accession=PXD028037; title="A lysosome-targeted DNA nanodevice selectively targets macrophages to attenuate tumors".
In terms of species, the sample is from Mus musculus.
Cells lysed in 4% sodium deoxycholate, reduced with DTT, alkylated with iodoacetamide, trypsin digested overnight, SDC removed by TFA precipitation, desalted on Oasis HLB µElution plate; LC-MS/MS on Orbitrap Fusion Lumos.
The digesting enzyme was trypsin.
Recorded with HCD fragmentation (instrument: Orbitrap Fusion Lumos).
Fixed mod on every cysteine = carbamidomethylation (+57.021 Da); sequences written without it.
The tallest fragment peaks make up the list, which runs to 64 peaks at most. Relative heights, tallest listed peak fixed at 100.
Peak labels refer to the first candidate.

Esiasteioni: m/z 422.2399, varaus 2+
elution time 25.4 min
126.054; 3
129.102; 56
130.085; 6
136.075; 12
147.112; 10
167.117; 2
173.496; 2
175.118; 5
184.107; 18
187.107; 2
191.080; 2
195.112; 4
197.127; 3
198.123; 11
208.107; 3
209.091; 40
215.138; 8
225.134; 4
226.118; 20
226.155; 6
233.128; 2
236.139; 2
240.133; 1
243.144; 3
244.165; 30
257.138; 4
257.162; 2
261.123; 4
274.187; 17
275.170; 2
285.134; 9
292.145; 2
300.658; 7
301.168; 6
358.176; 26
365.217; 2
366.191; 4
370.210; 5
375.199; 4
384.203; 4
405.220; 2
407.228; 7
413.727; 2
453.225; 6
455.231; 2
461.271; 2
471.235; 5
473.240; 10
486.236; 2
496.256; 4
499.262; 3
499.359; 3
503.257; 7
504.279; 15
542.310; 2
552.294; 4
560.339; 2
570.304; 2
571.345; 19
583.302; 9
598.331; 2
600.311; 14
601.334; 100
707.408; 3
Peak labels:
147.112: y1 +K
244.165: y2 +P
407.228: y3 +Y
504.279: y4 +P
601.334: y5 +P
301.168: y5(2+)
365.217: y6(2+) +K
243.144: b2 +NK
600.311: b5 +PPY
300.658: b5(2+)
129.102: y1-H2O
130.085: y1-NH3
226.155: y2-H2O
225.134: b2-H2O
226.118: b2-NH3
292.145: b5-NH3(2+)
413.727: p-NH3(2+)
167.117: int(PP-CO)
195.112: int(PP)
233.128: int(PY-CO)
261.123: int(PY)
358.176: int(PPY)
136.075: imm. Y
Sequence: NKPPYPK
Confidence: secure, 99%
Formula: C40H62N10O10
Precursor error: +0.2 ppm
Share of listed intensity explained: 59%
Cleavages seen: 6 of 6
Precursor neutral mass: 842.465 Da
Order not fixed by the main ion series: none